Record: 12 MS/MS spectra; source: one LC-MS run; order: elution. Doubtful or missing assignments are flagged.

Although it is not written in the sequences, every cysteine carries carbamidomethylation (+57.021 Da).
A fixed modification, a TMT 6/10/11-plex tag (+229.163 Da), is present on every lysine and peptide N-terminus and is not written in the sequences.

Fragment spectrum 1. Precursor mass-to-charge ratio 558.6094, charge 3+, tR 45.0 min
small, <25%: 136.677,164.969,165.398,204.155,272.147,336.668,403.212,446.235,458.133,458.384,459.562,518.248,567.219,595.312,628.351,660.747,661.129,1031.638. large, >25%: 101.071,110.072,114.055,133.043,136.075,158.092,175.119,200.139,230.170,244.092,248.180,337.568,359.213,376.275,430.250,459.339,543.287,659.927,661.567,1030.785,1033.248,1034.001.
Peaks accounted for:
m/z 175.12: y1
m/z 230.17: cleaved tag
m/z 543.29: y5
m/z 430.25: b2
m/z 101.07: imm Q
m/z 359.21: b1
m/z 133.04: imm C(cam)
m/z 158.09: y1-NH3
m/z 446.24: y4
m/z 628.35: b4
m/z 272.15: y5 2+
Best candidate: EAPTQCDVPPSSR selected as M+1
Assignment confidence: 99%
Molecular formula: C66[13C]4H114N19[15N]O25S
Cleavages seen: 6 of 12
Taxon: Mus musculus

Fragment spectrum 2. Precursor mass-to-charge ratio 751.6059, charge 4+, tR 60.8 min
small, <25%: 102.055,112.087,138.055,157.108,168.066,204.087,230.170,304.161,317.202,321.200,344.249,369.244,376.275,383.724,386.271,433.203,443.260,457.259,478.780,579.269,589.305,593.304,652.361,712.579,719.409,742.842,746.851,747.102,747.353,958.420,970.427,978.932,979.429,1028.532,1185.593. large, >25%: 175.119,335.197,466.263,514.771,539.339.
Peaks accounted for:
m/z 514.77: b7 2+
m/z 175.12: y1
m/z 335.20: b4 2+
m/z 230.17: cleaved tag
m/z 747.10: precursor-NH3 4+
m/z 652.36: b4-NH3
m/z 747.35: precursor-NH3 4+ 13C
m/z 304.16: y2
m/z 979.43: y16-NH3 2+
m/z 746.85: precursor-H2O 4+
m/z 589.31: y4
m/z 457.26: b6 2+
m/z 112.09: imm R-NH3
m/z 102.06: imm E
m/z 978.93: y16-H2O 2+
m/z 383.72: b5 2+
m/z 1028.53: b7
m/z 386.27: b1
m/z 579.27: y9-NH3 2+
m/z 433.20: y3
m/z 157.11: y1-H2O
Best candidate: RPGEPFN[Deamidated]GQLEEEDRGQEDREER selected as M+1
Assignment confidence: 90%
Molecular formula: C120[13C]4H193N38[15N]O48
Cleavages seen: 9 of 22
Taxon: Mus musculus

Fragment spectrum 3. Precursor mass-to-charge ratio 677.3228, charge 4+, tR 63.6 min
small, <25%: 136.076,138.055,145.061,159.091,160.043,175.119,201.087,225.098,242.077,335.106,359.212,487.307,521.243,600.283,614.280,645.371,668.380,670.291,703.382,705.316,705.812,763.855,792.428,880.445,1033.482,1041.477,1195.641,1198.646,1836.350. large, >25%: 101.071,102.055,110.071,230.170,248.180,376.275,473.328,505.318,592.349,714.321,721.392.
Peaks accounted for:
m/z 376.28: y1
m/z 592.35: y3
m/z 230.17: cleaved tag
m/z 714.32: b10 2+
m/z 110.07: imm H
m/z 505.32: y2
m/z 721.39: y4
m/z 101.07: imm Q
m/z 102.06: imm E
m/z 614.28: b8 2+
m/z 521.24: b7 2+
m/z 792.43: y5
m/z 487.31: y2-H2O
m/z 763.86: b11 2+
m/z 703.38: y4-H2O
m/z 201.09: int EA
m/z 159.09: imm W
m/z 705.81: b10-NH3 2+
m/z 705.32: b10-H2O 2+
m/z 145.06: int GS
m/z 1041.48: b7
m/z 670.29: b9-NH3 2+
Best candidate: HSESEQNWEAVDGSQAESEK selected as M+1
Assignment confidence: 90%
Molecular formula: C107[13C]8H175N29[15N]2O44
Cleavages seen: 9 of 19
Taxon: Mus musculus

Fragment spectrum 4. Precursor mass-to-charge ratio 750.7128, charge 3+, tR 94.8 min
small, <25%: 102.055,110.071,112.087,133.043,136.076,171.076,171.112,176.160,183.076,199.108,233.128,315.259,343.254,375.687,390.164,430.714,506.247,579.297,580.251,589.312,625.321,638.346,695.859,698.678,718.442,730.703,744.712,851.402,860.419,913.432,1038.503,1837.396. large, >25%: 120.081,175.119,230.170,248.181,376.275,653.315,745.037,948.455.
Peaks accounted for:
m/z 230.17: cleaved tag
m/z 175.12: y1
m/z 745.04: precursor-NH3 3+
m/z 102.06: imm E
m/z 430.71: y7 2+
m/z 744.71: precursor-H2O 3+
m/z 343.25: b1
m/z 315.26: a1
m/z 1038.50: b16 2+
m/z 112.09: imm R-NH3
m/z 860.42: y7
Best candidate: IQVLQQQADDAEERAER with a sodium ion in place of a proton (+21.982 Da); the site is not settled
Assignment confidence: 40%

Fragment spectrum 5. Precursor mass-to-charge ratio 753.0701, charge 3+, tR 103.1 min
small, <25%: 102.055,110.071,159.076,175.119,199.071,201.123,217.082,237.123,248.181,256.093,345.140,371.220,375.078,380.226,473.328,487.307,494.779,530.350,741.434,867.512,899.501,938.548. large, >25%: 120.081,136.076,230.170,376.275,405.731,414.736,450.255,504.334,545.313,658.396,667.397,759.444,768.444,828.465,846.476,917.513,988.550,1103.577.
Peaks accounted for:
m/z 376.28: y1
m/z 768.44: y4
m/z 230.17: cleaved tag
m/z 504.33: y2
m/z 545.31: b3
m/z 667.40: y3
m/z 658.40: b4
m/z 759.44: b5
m/z 136.08: imm Y
m/z 828.47: b6-H2O
m/z 917.51: b7
m/z 1103.58: b9
m/z 846.48: b6
m/z 988.55: b8
m/z 867.51: y5
m/z 487.31: y2-NH3
m/z 199.07: int SE-H2O
m/z 217.08: int SE
m/z 102.06: imm E
m/z 899.50: b7-H2O
m/z 938.55: y6
m/z 201.12: int VT
m/z 741.43: b5-H2O
m/z 345.14: int SAAD
m/z 159.08: int SA
Best candidate: SIDITSAADSEAVTYQK
Assignment confidence: 99%
Molecular formula: C92[13C]8H163N21[15N]2O35
Cleavages seen: 13 of 16

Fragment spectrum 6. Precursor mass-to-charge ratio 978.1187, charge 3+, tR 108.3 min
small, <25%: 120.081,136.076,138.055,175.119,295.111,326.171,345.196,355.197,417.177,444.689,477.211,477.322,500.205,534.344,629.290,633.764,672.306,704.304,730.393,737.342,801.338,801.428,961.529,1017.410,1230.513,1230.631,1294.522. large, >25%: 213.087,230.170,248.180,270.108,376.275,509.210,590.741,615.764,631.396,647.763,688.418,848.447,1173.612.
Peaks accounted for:
m/z 230.17: cleaved tag
m/z 801.43: b6
m/z 120.08: imm F
m/z 1230.63: b10-NH3
m/z 136.08: imm Y
m/z 730.39: b5
m/z 175.12: y1
Best candidate: GQDTVAIEGFTDEENIESGGEGQYR selected as M+2
Assignment confidence: 40%
Other possibilities: GQDTVAIEGFTDEEN[Deamidated]IESGGEGQYR selected as M+1 (confidence 15%); GQDTVAIEGFTDEENIESGGEGQ[Deamidated]YR selected as M+1 (confidence 5%)

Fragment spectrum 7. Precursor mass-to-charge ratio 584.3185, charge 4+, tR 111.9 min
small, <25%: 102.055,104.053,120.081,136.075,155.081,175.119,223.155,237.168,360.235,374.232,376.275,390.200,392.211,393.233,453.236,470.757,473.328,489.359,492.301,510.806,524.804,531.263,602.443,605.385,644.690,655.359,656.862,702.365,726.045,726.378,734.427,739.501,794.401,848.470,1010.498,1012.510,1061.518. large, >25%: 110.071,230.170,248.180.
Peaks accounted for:
m/z 230.17: cleaved tag
m/z 376.28: y1
m/z 473.33: y2
m/z 794.40: y12 2+
m/z 120.08: imm F
m/z 374.23: b2 2+
m/z 655.36: b7 2+
m/z 390.20: b1
m/z 524.80: b5 2+
m/z 237.17: y2 2+
Best candidate: CKPGFFNLESSNPK, carrying a sodium ion in place of a proton (+21.982 Da) at an undetermined site
Assignment confidence: 40%

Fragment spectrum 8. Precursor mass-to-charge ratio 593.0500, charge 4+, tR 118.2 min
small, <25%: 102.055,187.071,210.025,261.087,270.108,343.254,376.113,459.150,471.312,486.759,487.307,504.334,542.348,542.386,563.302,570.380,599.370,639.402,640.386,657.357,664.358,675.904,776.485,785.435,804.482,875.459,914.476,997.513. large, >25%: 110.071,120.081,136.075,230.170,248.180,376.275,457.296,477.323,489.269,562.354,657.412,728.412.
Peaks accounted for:
m/z 120.08: imm F
m/z 136.08: imm Y
m/z 376.28: y1
m/z 230.17: cleaved tag
m/z 477.32: y2
m/z 489.27: b2
m/z 102.06: imm E
m/z 640.39: y3
m/z 657.36: b4
Best candidate: VCPATESIYSDEFYTK selected as M+1
Assignment confidence: 90%
Molecular formula: C101[13C]8H164N20[15N]2O34S
Cleavages seen: 5 of 15
Taxon: Mus musculus

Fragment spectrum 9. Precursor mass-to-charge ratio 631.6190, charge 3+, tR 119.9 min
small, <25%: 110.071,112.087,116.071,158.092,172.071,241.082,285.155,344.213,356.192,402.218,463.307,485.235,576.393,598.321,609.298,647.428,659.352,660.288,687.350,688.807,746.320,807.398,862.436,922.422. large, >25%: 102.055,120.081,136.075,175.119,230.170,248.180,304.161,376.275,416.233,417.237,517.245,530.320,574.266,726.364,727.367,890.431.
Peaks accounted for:
m/z 230.17: cleaved tag
m/z 175.12: y1
m/z 120.08: imm F
m/z 304.16: y2
m/z 102.06: imm E
m/z 517.25: b3
m/z 574.27: b4
m/z 402.22: b2
m/z 688.81: y11 2+
m/z 807.40: y6
m/z 659.35: a5
m/z 158.09: y1-NH3
m/z 746.32: y12 2+
m/z 112.09: imm R-NH3
m/z 687.35: b5
Best candidate: GDDGIFDDNFIEER + a sodium ion in place of a proton (+21.982 Da) (site open)
Assignment confidence: 90%
Taxon: Mus musculus

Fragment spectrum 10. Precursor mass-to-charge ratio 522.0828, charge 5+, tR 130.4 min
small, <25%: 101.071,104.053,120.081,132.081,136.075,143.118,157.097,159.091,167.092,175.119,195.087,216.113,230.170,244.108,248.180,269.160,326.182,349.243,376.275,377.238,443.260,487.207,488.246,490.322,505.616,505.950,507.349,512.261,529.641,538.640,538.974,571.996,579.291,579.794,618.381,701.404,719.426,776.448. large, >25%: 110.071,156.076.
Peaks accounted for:
m/z 110.07: imm H
m/z 156.08: y1
m/z 230.17: cleaved tag
m/z 159.09: imm W
m/z 377.24: b1
m/z 490.32: b2
m/z 120.08: imm F
m/z 538.97: b10 3+ 13C
m/z 505.95: b9 3+ 13C
m/z 195.09: int GH
m/z 505.62: b9 3+
m/z 326.18: y3
m/z 618.38: b3
m/z 101.07: imm Q
m/z 512.26: y4
m/z 244.11: int GW
m/z 776.45: b5
m/z 349.24: a1
m/z 216.11: int GW-CO
m/z 538.64: b10 3+
m/z 269.16: y2
m/z 167.09: int GH-CO
m/z 579.79: b8 2+ 13C
m/z 701.40: int EDKV
m/z 579.29: b8 2+
m/z 719.43: b4
m/z 487.21: int GWWG
Best candidate: FLQTGHEDKVVHGWWGIH selected as M+2
Assignment confidence: 99%
Molecular formula: C117[13C]8H180N30[15N]2O29
Cleavages seen: 12 of 17
Taxon: Mus musculus

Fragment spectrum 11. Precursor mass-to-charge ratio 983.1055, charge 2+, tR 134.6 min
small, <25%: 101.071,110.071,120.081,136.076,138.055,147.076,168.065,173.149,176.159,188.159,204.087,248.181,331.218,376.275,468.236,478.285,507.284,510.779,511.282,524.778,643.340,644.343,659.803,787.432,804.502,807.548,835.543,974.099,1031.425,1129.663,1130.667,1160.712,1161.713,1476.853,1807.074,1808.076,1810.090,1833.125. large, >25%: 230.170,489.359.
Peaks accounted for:
m/z 230.17: cleaved tag
m/z 489.36: y2
m/z 376.28: y1
m/z 835.54: b3
m/z 1130.67: y8 13C
m/z 1161.71: b6 13C
m/z 804.50: y5
m/z 1129.66: y8
m/z 120.08: imm F
m/z 1160.71: b6
m/z 331.22: b1
m/z 807.55: a3
m/z 478.29: b2
m/z 974.10: precursor-NH3 2+
Best candidate: TFKPIDLSDLK selected as M+1
Assignment confidence: 99%
Molecular formula: C83[13C]12H157N16[15N]3O24
Cleavages seen: 6 of 10
Taxon: Mus musculus

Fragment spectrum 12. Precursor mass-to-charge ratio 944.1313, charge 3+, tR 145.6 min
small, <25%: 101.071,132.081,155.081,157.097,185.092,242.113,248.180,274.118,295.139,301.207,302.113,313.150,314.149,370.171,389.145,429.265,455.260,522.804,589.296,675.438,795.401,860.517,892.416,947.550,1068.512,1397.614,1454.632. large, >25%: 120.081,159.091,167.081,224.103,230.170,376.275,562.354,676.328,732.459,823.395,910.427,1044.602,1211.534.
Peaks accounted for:
m/z 159.09: imm W
m/z 562.35: y2
m/z 1044.60: y7
m/z 1211.53: b8
m/z 376.28: y1
m/z 230.17: cleaved tag
m/z 120.08: imm F
m/z 732.46: y4
m/z 910.43: b6
m/z 823.40: b5
m/z 224.10: int GPS-H2O
m/z 167.08: int PS-H2O
m/z 676.33: b4
m/z 185.09: int PS
m/z 429.27: b2
m/z 589.30: b3
m/z 947.55: y6
m/z 157.10: int PS-CO
m/z 301.21: b1
m/z 370.17: int PSQG
m/z 795.40: a5
m/z 155.08: int GP
m/z 892.42: b6-H2O
m/z 675.44: y3
m/z 242.11: int GPS
m/z 1454.63: b10
m/z 313.15: int PSQ
m/z 860.52: y5
m/z 295.14: int PSQ-H2O
m/z 274.12: int SW
m/z 101.07: imm Q
m/z 522.80: y7 2+
m/z 302.11: int WD
m/z 389.15: int SWD
m/z 1397.61: b9
Best candidate: AQCSFSWDWGPSFPSQGIWK selected as M+1
Assignment confidence: 99%
Molecular formula: C127[13C]8H187N29[15N]2O34S
Cleavages seen: 16 of 19
Taxon: Mus musculus

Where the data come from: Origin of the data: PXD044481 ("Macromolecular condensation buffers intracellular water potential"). The sample originates from Mus musculus. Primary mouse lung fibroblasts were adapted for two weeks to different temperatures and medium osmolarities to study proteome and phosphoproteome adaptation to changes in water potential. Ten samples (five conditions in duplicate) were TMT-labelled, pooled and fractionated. Recorded for this sample: material: primary lung fibroblasts; tmt channels: control, hypoosmotic, hyperosmotic, low temperature, high temperature (duplicates) mixed in one run. Protease used: trypsin. Spectra were recorded on Q Exactive using HCD fragmentation.